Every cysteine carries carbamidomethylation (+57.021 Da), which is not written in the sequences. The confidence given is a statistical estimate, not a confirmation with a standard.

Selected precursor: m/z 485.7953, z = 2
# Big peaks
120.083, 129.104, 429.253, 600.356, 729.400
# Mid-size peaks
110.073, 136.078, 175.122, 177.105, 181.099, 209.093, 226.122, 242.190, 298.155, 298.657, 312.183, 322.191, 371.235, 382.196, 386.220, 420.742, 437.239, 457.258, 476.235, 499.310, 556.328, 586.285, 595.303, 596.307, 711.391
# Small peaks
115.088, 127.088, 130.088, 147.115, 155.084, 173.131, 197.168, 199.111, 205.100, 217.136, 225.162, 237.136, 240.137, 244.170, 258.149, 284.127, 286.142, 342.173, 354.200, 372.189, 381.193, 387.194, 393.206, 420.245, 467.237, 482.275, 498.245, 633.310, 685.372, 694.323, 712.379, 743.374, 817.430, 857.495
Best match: LKETPNIR
Confidence: 0.95
Elemental formula: C42H75N13O13
Calculated mass: 969.5607 Da
Precursor error: +15.8 ppm
Matched intensity: 34%
Cleavages seen: 5 of 7
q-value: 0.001
Protein match: DegV family protein (CKN69_10285, A0A5F0MLK1)
Residues: 219-226
Precursor neutral mass: 969.576 Da
Peak labels: 175.122 y1, 499.310 y4, 600.356 y5, 729.400 y6, 857.495 y7, 429.253 y7^2+, 242.190 b2, 371.235 b3, 482.275 y4-17, 711.391 y6-18, 712.379 y6-17, 420.245 y7-18^2+, 420.742 y7-17^2+, 225.162 b2-17

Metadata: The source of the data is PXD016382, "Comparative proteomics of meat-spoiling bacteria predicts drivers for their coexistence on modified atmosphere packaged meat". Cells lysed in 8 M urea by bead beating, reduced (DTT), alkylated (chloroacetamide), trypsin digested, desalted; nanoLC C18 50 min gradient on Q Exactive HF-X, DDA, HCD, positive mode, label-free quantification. The sample: material: bacterial cells; medium: meat simulation medium; time: exponential growth phase. Proteins were subjected to digestion with trypsin. MS instrument: Q Exactive HF-X | fragmentation: HCD.